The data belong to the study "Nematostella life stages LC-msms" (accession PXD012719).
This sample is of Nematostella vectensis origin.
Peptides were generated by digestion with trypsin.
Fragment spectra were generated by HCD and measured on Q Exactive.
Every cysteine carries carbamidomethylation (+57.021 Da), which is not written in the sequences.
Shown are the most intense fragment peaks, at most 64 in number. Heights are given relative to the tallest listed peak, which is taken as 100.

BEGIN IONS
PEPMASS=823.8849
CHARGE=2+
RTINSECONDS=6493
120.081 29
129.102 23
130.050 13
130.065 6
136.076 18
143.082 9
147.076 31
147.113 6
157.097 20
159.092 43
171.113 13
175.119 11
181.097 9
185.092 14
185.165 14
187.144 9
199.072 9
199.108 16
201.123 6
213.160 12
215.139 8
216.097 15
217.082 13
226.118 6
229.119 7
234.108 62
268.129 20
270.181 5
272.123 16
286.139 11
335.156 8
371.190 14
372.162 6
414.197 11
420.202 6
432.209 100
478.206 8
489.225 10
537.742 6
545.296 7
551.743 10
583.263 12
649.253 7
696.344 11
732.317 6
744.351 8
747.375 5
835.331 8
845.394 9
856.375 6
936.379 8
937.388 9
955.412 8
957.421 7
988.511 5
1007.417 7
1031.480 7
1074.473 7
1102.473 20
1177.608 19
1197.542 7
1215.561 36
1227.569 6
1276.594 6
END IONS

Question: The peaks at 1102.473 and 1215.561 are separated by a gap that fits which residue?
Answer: Difference 113.088, in line with leucine or isoleucine (L/I) (residue mass 113.084).

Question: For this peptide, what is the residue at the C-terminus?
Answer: Residue: glutamine (Q).

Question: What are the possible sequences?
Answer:
* SPWTCVSHFLPTSQ	0.99

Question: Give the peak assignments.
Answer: 147.076 y(1), 234.108 y(2), 335.156 y(3), 432.209 y(4), 545.296 y(5), 1276.594 y(11), 185.092 b(2), 955.412 b(8), 478.206 b(8) 2+, 1102.473 b(9), 551.743 b(9) 2+, 1215.561 b(10), 130.050 y(1)-NH3, 216.097 y(2)-H2O, 217.082 y(2)-NH3, 414.197 y(4)-H2O, 1197.542 b(10)-H2O, 157.097 a(2), 171.113 internal-PT-CO, 181.097 internal-PT-H2O, 199.108 internal-PT, 268.129 internal-PTS-H2O, 286.139 internal-PTS, 120.081 immonium F, 159.092 immonium W

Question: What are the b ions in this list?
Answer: b2, b8, b9 and b10.